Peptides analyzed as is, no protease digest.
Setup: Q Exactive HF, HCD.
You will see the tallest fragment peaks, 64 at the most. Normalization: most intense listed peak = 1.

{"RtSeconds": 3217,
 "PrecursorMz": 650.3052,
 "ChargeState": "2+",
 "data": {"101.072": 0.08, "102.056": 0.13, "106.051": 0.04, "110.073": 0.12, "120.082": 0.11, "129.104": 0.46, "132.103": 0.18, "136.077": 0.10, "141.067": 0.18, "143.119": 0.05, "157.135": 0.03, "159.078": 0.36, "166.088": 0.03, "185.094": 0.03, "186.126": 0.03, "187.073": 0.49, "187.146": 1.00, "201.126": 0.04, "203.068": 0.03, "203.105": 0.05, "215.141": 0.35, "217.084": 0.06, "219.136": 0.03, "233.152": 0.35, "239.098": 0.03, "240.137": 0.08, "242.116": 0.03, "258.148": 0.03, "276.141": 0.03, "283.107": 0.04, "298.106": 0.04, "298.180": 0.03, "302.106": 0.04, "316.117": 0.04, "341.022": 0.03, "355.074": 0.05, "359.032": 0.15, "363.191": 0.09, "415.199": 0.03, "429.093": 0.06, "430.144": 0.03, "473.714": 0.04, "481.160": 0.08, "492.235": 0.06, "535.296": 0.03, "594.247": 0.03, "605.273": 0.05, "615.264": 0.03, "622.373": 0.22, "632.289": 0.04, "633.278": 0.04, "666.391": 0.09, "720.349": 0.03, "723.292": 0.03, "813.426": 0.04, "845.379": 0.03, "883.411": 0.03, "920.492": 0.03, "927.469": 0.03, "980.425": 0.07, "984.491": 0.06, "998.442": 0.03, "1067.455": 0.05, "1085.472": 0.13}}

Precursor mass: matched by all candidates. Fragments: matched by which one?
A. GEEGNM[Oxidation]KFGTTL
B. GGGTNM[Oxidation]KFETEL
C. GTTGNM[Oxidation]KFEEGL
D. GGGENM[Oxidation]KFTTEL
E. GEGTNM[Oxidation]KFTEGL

(A)

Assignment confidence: secure
Ions assigned: 102.056 -> imm E, 120.082 -> imm F, 132.103 -> y1, 159.078 -> a2, 187.073 -> b2, 215.141 -> y2-H2O, 233.152 -> y2, 298.106 -> b3-H2O, 316.117 -> b3, 666.391 -> y6, 813.426 -> y7, 845.379 -> b8-CH4SO, 920.492 -> y9-CH4SO, 927.469 -> y8, 984.491 -> y9, 1067.455 -> b10